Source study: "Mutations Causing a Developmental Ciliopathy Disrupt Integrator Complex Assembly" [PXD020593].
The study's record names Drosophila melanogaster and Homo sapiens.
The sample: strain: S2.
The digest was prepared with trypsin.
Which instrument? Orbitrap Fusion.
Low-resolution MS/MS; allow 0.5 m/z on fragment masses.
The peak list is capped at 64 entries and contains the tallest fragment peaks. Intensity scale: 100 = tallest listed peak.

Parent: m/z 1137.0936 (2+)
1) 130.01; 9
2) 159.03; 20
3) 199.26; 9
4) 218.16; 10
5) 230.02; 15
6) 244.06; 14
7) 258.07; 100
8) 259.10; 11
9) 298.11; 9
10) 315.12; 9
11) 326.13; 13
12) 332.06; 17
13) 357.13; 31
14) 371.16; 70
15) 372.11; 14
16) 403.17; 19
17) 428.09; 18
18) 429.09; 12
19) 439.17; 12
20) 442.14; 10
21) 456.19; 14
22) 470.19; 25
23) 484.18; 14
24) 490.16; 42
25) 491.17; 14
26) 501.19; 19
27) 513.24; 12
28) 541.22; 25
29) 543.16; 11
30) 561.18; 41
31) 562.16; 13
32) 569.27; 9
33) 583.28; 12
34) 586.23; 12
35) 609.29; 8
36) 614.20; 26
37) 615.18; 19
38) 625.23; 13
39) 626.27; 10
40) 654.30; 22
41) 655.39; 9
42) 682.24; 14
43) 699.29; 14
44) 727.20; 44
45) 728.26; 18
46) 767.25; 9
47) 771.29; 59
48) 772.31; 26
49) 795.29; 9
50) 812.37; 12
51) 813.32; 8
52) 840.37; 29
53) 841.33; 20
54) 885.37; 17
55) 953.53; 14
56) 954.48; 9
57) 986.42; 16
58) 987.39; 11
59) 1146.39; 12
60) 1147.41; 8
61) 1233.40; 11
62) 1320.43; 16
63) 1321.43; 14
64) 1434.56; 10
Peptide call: WAIIGWLISSC(+57.02)TNPIASANAK [99%]
Mods: carbamidomethylation on C11; Calculated mass: 2272.1674 Da; Share of listed intensity explained: 66%; Bond coverage: 17 of 20; Observed mass: 2272.173 Da
Ion assignments: 130.01 is y_1-NH3; 218.16 is y_2; 230.02 is a_2; 258.07 is b_2; 332.06 is y_3; 371.16 is b_3; 372.11 is b_3 13C; 403.17 is y_4; 456.19 is a_4; 484.18 is b_4; 490.16 is y_5; 491.17 is y_5 13C; 513.24 is a_5; 541.22 is b_5; 543.16 is y_6-H2O; 561.18 is y_6; 562.16 is y_6 13C; 699.29 is a_6; 727.20 is b_6; 728.26 is b_6 13C; 771.29 is y_8; 772.31 is y_8 13C; 812.37 is a_7; 840.37 is b_7; 841.33 is b_7 13C; 885.37 is y_9; 953.53 is b_8; 954.48 is b_8 13C; 986.42 is y_10; 987.39 is y_10 13C; 1146.39 is y_11; 1147.41 is y_11 13C; 1233.40 is y_12; 1320.43 is y_13; 1321.43 is y_13 13C